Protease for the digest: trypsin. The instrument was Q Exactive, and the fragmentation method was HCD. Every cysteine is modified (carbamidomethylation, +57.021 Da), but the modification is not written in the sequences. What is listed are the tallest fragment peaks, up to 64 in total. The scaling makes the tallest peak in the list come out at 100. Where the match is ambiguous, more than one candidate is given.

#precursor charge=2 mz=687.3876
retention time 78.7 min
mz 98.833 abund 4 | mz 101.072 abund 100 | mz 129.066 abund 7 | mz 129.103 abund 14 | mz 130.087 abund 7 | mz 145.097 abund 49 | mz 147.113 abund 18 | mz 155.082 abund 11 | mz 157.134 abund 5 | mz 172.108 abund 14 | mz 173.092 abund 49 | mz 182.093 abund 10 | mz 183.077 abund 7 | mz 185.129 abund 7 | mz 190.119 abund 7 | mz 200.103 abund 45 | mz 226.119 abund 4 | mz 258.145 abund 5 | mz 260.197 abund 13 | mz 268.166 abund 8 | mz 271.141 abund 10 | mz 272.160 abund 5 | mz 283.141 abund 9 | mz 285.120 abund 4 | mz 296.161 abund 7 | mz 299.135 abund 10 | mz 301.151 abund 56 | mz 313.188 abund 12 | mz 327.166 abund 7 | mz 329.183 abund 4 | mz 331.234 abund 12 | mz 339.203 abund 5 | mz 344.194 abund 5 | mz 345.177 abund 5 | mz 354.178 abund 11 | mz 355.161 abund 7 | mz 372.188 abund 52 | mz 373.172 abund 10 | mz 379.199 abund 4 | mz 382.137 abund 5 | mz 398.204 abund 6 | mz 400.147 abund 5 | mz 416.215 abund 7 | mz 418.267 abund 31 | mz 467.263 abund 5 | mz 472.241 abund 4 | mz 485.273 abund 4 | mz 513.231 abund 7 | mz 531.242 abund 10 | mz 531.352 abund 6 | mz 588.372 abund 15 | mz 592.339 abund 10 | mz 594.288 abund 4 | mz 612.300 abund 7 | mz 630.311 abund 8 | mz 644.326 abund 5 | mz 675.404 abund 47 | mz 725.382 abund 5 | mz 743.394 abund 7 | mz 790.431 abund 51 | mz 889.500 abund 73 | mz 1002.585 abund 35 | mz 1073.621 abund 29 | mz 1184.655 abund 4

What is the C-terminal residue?
K (lysine).

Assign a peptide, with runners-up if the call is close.
1) TAQAIVDSGLSALK	99%

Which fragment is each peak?
147.113: y(1) | 260.197: y(2) | 331.234: y(3) | 418.267: y(4) | 531.352: y(5) | 588.372: y(6) | 675.404: y(7) | 790.431: y(8) | 889.500: y(9) | 1002.585: y(10) | 1073.621: y(11) | 173.092: b(2) | 301.151: b(3) | 372.188: b(4) | 485.273: b(5) | 129.103: y(1)-H2O | 130.087: y(1)-NH3 | 1184.655: y(12)-NH3 | 592.339: y(12)-H2O^2+ | 155.082: b(2)-H2O | 283.141: b(3)-H2O | 354.178: b(4)-H2O | 355.161: b(4)-NH3 | 467.263: b(5)-H2O | 145.097: a(2) | 344.194: a(4) | 157.134: int AI-CO | 172.108: int AQ-CO | 185.129: int AI | 200.103: int AQ | 258.145: int SGL | 271.141: int AQA | 272.160: int LSA | 313.188: int QAI | 329.183: int GLSA | 345.177: int SGLS | 373.172: int DSGL | 101.072: Imm-Q

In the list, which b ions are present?
b2, b3, b4 and b5.